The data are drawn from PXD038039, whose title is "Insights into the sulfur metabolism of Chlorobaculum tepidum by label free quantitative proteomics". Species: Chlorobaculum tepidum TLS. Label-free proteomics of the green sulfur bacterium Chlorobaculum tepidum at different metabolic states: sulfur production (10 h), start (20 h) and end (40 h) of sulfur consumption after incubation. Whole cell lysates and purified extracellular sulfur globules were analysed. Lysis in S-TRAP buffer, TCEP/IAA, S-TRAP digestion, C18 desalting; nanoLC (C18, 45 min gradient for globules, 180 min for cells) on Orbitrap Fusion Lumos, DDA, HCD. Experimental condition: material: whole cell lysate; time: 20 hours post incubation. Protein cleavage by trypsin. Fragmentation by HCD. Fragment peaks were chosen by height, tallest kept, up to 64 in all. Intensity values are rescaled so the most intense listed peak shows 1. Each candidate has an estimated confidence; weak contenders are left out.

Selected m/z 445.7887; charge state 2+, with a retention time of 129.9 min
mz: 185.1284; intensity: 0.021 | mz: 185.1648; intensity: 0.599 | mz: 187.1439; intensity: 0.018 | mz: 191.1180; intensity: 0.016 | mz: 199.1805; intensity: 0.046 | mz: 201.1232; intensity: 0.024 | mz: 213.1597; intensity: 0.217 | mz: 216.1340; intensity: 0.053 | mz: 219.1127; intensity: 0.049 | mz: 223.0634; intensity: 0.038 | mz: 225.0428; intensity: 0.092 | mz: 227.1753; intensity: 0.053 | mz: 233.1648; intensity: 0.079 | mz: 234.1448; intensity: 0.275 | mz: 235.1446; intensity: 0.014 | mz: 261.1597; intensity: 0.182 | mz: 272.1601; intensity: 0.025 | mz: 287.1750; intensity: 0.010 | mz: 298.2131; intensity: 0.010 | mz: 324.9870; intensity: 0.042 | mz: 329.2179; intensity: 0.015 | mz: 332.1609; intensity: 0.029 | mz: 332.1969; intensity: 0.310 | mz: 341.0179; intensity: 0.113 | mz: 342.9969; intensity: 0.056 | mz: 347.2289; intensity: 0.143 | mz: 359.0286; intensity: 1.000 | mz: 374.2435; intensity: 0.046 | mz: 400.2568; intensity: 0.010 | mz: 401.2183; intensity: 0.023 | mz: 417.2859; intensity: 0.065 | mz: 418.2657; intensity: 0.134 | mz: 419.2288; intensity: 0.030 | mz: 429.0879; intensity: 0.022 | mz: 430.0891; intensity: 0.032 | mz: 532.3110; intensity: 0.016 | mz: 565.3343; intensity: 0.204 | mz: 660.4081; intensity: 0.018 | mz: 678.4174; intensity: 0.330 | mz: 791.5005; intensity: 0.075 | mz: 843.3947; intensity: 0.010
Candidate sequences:
#1 VLLFAISK	0.99
PTMs: none; Monoisotopic mass: 889.5637 Da; Precursor error: -0.9 ppm; Backbone bonds with an ion: 6 of 7; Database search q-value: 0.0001; Order not fixed by the main ion series: S7-K8
Labelled peaks:
int AI: 185.1284
a2: 185.1648
int FA-CO: 191.1180
int LL-CO: 199.1805
y4-NH3++: 201.1232
b2: 213.1597
y2-H2O: 216.1340
int FA: 219.1127
int LL: 227.1753
int LF-CO: 233.1648
y2: 234.1448
int LF: 261.1597
int AIS: 272.1601
y3-H2O: 329.2179
int LFA: 332.1969
y3: 347.2289
int LLF: 374.2435
y4-H2O: 400.2568
y4: 418.2657
int FAIS: 419.2288
y5: 565.3343
y6-H2O: 660.4081
y6: 678.4174
y7: 791.5005